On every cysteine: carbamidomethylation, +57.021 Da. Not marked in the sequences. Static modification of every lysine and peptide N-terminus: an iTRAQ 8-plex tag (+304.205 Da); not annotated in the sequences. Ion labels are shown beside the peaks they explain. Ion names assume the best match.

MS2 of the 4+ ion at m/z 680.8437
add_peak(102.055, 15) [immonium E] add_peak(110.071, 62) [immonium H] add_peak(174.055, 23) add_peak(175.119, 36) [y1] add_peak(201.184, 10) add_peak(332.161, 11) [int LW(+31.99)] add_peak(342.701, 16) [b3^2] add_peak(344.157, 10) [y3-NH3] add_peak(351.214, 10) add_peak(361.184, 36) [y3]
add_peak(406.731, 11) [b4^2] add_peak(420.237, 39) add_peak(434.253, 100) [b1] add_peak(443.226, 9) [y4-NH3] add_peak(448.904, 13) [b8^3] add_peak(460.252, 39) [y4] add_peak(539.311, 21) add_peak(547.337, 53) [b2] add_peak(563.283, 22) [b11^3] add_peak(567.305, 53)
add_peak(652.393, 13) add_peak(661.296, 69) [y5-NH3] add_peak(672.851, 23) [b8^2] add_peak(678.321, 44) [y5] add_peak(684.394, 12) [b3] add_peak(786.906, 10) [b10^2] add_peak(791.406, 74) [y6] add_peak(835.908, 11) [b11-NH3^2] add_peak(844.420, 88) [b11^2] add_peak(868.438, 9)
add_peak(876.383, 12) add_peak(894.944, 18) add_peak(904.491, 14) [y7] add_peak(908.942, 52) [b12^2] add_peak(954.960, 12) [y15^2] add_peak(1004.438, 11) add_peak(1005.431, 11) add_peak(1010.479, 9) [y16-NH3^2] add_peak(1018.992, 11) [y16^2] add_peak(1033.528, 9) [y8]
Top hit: EIHQFNRDVEDEILW(+31.99)VGER [good, 90%]
Formula: C112[13C]7H182N33[15N]O39; Precursor mass error: -1.9 ppm; Explained intensity: 79%; Bond coverage: 13 of 18; Source protein: Spectrin beta chain (Sptbn1, A6JQC5)

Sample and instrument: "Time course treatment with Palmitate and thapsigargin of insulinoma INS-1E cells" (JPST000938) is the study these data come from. The sample is from Rattus rattus. Recorded for this sample: material: INS-1E insulinoma cells; strain: INS-1E. The proteins had been digested by trypsin. The peptide ions were fragmented by HCD; the mass spectrometer was LTQ Orbitrap Velos.